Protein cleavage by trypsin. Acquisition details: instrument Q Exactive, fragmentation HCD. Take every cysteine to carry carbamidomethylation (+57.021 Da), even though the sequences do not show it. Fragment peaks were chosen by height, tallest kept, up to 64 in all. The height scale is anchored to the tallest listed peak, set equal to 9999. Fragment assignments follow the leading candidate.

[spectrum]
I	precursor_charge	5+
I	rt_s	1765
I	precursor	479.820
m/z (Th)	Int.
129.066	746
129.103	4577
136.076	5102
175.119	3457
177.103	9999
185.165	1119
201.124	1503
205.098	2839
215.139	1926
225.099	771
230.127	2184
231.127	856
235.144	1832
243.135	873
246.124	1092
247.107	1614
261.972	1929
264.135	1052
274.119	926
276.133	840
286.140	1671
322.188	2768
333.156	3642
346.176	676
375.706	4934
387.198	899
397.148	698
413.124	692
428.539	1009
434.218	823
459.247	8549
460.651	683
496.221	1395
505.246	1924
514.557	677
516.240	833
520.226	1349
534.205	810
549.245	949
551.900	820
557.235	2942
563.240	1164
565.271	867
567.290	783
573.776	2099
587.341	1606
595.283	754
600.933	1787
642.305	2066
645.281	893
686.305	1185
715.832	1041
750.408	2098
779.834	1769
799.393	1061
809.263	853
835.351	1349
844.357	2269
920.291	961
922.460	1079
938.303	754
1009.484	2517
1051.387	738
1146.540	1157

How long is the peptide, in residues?
Number of residues: 19.

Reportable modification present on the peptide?
No.

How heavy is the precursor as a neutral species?
It is 2394.064 Da, since (m/z − 1.00728) × 5 gives that value.

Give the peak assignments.
136.076: imm Y | 175.119: y1 | 177.103: a2 | 205.098: b2 | 215.139: int LE-CO | 225.099: int HS | 230.127: y3^2+ | 243.135: int LE | 276.133: int FQ | 322.188: y2 | 333.156: b3 | 375.706: y5^2+ | 397.148: int HSGD | 413.124: int CDH | 428.539: y10^3+ | 459.247: y3 | 496.221: b4 | 505.246: y8^2+ | 520.226: y12^3+ | 563.240: y13^3+ | 567.290: a5 | 573.776: y9^2+ | 587.341: y4 | 595.283: b5 | 600.933: y14^3+ | 642.305: y10^2+ | 750.408: y5 | 779.834: y12^2+ | 835.351: y13-H2O^2+ | 844.357: y13^2+ | 922.460: y7 | 1009.484: y8 | 1146.540: y9

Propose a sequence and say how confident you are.
GFQYVLECDHHSGDYKHFR
Conf.: 99%
Also possible: none in contention

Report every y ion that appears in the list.
y1, y2, y3, y4, y5, y7, y8, y9, y10, y12, y13 and y14.

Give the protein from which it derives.
Beta-crystallin A4 (CRYBA4, P53673), residues 159 to 177.

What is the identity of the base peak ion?
Ion a2 is the peak at m/z 177.103: the first 2 residues (GF), charge 1+, minus CO.